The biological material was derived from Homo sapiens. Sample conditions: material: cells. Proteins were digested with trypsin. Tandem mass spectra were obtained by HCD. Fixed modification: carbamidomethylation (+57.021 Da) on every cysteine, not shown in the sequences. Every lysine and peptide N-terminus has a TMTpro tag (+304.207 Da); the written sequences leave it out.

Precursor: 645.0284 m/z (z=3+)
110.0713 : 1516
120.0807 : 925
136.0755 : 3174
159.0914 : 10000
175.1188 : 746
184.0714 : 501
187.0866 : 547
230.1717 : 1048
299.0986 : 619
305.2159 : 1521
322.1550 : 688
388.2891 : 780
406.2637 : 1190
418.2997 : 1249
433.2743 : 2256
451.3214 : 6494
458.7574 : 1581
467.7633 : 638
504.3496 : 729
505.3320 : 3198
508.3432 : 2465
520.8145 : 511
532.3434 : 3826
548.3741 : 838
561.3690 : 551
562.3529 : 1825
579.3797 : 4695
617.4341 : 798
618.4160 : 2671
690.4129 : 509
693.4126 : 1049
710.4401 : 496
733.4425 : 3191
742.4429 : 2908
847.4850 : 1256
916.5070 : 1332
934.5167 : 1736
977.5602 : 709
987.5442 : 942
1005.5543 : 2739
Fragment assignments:
| m/z | ion |
|---|---|
| 451.3214 | y1 |
| 579.3797 | y2 |
| 742.4429 | y3 |
| 406.2637 | b1 |
| 505.3320 | b2 |
| 618.4160 | b3 |
| 733.4425 | b4 |
| 847.4850 | b5 |
| 934.5167 | b6 |
| 1005.5543 | b7 |
| 561.3690 | y2-H2O |
| 562.3529 | y2-NH3 |
| 916.5070 | b6-H2O |
| 987.5442 | b7-H2O |
| 977.5602 | a7 |
| 136.0755 | immonium Y |
| 159.0914 | immonium W |
| 305.2159 | intact tag |
Ranked matches:
* TVLDNSAWYQK (0.99)
Monoisotopic mass: 1932.0602 Da
Matched intensity: 67%
Bond coverage: 10 of 10
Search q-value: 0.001
Source protein: Tyrosine--tRNA ligase, mitochondrial (YARS2, Q9Y2Z4)
Precursor neutral mass: 1932.063 Da
Termini: one end was not made by the enzyme
Order not shown by the fragments: none